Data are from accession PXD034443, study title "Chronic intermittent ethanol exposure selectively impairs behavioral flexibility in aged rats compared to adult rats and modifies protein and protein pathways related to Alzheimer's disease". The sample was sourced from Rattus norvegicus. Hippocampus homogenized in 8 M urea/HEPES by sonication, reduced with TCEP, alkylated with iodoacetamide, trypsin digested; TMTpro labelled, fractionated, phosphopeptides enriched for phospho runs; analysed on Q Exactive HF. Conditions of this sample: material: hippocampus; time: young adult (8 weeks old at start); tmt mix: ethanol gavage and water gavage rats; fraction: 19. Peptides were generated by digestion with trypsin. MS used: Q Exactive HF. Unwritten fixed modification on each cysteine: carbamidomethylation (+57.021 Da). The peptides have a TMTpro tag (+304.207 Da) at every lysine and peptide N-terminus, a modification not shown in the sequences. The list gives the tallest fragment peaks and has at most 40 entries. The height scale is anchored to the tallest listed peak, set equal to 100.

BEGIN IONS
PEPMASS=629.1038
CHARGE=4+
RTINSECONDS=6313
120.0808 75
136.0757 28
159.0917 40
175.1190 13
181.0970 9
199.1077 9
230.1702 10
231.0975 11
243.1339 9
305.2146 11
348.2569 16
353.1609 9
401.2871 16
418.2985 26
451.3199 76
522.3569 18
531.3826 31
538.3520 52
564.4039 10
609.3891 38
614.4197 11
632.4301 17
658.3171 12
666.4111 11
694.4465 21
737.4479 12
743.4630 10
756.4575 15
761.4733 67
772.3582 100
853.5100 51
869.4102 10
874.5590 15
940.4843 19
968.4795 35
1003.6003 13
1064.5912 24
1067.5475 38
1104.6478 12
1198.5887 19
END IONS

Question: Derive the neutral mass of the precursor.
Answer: 2512.386 Da, the result of (m/z minus 1.00728) times 4.

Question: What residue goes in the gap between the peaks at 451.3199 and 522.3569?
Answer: It works out to 71.0370, which fits alanine (A) (residue mass 71.0371).

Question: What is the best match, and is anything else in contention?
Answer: LLTELETPSWWPFSAK, 99%

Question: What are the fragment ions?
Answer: 120.0808 Imm-F | 159.0917 Imm-W | 181.0970 int TP-H2O | 199.1077 int TP | 231.0975 int TE | 243.1339 int EL | 305.2146 tag ion | 418.2985 b1 | 451.3199 y1 | 522.3569 y2 | 531.3826 b2 | 609.3891 y3 | 614.4197 b3-H2O | 632.4301 b3 | 743.4630 b4-H2O | 756.4575 y4 | 761.4733 b4 | 853.5100 y5 | 874.5590 b5 | 1003.6003 b6 | 1104.6478 b7

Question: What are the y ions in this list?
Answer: y1, y2, y3, y4 and y5.

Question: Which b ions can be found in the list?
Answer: b1, b2, b3, b4, b5, b6 and b7.

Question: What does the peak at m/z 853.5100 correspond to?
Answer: At m/z 853.5100: y5, corresponding to the last 5 residues (PFSAK), charge 1+.

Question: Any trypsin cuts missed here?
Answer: Zero missed sites.